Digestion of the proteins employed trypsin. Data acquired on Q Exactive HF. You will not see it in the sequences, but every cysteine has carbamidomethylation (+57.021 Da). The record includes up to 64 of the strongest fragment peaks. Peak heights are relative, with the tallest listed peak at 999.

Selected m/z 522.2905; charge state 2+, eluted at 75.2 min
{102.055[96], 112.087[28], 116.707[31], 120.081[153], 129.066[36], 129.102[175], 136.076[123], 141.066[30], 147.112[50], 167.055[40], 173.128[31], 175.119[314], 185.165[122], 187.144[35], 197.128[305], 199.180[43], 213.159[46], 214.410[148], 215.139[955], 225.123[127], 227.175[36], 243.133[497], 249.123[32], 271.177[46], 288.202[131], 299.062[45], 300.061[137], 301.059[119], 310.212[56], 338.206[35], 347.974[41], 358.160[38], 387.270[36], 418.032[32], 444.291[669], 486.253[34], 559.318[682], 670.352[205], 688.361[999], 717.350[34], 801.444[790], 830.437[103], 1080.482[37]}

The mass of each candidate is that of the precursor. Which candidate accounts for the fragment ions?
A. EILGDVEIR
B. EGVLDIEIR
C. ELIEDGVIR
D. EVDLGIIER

Option C.

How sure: 0.99
Identified fragments: y6 at 688.361, a2 at 215.139, y7 at 801.444, y5 at 559.318, y4 at 444.291, b2 at 243.133, y1 at 175.119, y6-H2O at 670.352, y2 at 288.202, b2-H2O at 225.123, internal-VI-CO at 185.165, a1 at 102.055, internal-VI at 213.159, y2-NH3 at 271.177, internal-LI-CO at 199.180, internal-IED at 358.160, y3 at 387.270, internal-LI at 227.175, b3-H2O at 338.206, immonium R-NH3 at 112.087